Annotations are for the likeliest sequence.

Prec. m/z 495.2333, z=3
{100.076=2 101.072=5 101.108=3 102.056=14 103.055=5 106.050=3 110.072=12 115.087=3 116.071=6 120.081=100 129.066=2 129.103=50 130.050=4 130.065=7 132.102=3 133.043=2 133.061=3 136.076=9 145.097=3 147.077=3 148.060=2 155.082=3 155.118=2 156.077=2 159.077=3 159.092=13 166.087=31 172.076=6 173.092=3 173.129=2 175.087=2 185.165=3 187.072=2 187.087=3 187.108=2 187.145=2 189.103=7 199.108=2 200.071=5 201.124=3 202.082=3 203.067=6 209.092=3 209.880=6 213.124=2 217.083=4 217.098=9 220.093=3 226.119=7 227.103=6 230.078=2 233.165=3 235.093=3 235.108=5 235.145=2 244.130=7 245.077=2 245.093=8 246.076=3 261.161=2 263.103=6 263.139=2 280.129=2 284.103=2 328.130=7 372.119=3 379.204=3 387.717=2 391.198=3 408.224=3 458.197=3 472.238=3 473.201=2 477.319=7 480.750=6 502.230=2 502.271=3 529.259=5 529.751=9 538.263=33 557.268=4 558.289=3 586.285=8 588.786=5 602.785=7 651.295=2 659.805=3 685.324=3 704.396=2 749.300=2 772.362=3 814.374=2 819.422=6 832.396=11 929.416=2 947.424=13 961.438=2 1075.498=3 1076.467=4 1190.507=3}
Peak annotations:
166.09  y(1)
280.13  y(2)
244.13  b(2)
391.20  b(3)
387.72  b(6)(2+)
480.75  b(8)(2+)
538.26  b(9)(2+)
602.79  b(10)(2+)
659.81  b(11)(2+)
263.10  y(2)-NH3
947.42  y(8)-H2O
1076.47  y(9)-NH3
226.12  b(2)-H2O
227.10  b(2)-NH3
502.23  b(4)-NH3
379.20  b(6)-NH3(2+)
472.24  b(8)-NH3(2+)
529.26  b(9)-H2O(2+)
529.75  b(9)-NH3(2+)
651.30  b(11)-NH3(2+)
101.11  a(1)
159.08  GE-CO internal
187.07  GE internal
217.08  ED-CO internal
245.08  ED internal
458.20  RGED internal
101.07  imm Q
102.06  imm E
120.08  imm F
ID: KDFQVRGEDENF [secure, 99%]
Theoretical neutral mass: 1482.6739 Da | Precursor mass error: +2.8 ppm | Cleavages seen: 7 of 11 | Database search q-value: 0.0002 | Neutral mass: 1482.678 Da

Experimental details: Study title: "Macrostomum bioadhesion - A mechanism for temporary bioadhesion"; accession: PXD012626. The specimen is from Macrostomum lignano. Recorded for this sample: strain: DV1; material: tail tissue; extract: deglycosylated. Protein cleavage by Lys-N. Spectra were recorded on Q Exactive using HCD fragmentation.